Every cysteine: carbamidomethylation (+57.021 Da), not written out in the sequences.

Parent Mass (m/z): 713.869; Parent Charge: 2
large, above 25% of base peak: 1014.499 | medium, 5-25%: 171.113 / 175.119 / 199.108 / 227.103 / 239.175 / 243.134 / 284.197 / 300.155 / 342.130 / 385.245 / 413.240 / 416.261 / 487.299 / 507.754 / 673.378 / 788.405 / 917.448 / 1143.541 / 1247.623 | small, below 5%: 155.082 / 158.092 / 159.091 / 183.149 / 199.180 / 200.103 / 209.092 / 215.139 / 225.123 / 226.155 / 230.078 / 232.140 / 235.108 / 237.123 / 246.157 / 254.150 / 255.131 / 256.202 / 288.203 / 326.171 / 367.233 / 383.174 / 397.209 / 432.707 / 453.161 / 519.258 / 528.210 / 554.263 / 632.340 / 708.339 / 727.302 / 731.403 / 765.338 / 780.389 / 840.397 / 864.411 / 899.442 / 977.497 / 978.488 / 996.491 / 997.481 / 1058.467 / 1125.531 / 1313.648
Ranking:
  LGLEPEDWAQLR, 0.99
Monoisotopic mass: 1425.7252 Da; Share of listed intensity explained: 81%; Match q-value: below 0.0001; Organism: Ruegeria pomeroyi
Peak assignments: 158.092 is y1-NH3 | 159.091 is Imm-W | 171.113 is b2 | 175.119 is y1 | 199.108 is int EP-CO | 200.103 is int AQ | 209.092 is int EP-H2O | 215.139 is int LE-CO | 225.123 is int LE-H2O | 227.103 is int EP | 243.134 is int LE | 256.202 is a3 | 284.197 is b3 | 288.203 is y2 | 300.155 is int GLE | 342.130 is int PED | 385.245 is a4 | 397.209 is int GLEP | 413.240 is b4 | 416.261 is y3 | 487.299 is y4 | 507.754 is y8^2+ | 528.210 is int PEDW | 673.378 is y5 | 727.302 is int PEDWAQ | 788.405 is y6 | 899.442 is y7-H2O | 917.448 is y7 | 996.491 is y8-H2O | 997.481 is y8-NH3 | 1014.499 is y8 | 1125.531 is y9-H2O | 1143.541 is y9 | 1313.648 is y11

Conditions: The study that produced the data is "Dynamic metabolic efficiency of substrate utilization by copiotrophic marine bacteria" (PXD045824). Organisms in this study: Alteromonas macleodii and Ruegeria pomeroyi DSS-3. Recorded for this sample: strain: DSS-3; material: cells; medium: acetate. Digestion: trypsin. What were the spectra measured on? Orbitrap Fusion.